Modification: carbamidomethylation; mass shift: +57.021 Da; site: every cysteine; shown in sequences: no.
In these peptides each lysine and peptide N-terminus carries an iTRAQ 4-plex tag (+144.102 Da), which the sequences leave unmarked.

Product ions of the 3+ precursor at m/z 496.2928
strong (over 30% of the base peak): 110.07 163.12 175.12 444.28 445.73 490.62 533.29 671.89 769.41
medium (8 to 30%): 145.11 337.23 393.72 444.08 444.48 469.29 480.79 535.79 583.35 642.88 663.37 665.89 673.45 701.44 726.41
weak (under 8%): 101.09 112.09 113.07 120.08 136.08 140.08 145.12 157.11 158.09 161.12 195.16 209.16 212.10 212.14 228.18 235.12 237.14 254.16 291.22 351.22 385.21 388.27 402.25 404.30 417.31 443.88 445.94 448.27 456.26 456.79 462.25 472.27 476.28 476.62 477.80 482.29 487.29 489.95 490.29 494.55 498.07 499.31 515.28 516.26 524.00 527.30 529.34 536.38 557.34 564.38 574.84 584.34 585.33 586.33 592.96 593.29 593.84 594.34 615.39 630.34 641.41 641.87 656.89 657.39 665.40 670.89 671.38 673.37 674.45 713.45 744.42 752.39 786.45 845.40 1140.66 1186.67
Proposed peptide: KFHPRPNFR, probability 0.99
Elemental formula: C64[13C]6H107N21[15N]2O13
Mass error: +0.3 ppm
Explained intensity: 37%
Bonds covered: 6 of 8
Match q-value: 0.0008
Organism: Homo sapiens
Assigned peaks: parent-NH3³⁺ (490.62) | y4 (533.29) | Imm-H (110.07) | y1 (175.12) | y6-NH3 (769.41) | b3 (701.44) | y6²⁺ (393.72) | b7²⁺ (583.35) | y8²⁺ (535.79) | b5-NH3²⁺ (469.29) | y6-NH3²⁺ (385.21) | parent-H2O³⁺ (490.29) | Imm-F (120.08) | y1-NH3 (158.09) | b2 (564.38) | b3²⁺ (351.22) | Imm-R-NH3 (112.09) | b5²⁺ (477.80) | y7²⁺ (462.25) | y4-NH3 (516.26) | a2 (536.38) | b1 (417.31) | b8²⁺ isotope (657.39) | b1²⁺ (209.16) | b7-NH3²⁺ (574.84) | y6 (786.45) | b8²⁺ (656.89) | y1-H2O (157.11) | y4-H2O (515.28)

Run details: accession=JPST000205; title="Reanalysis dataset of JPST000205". The sample was prepared from Homo sapiens. Digest: trypsin. The data come from LTQ Orbitrap Velos.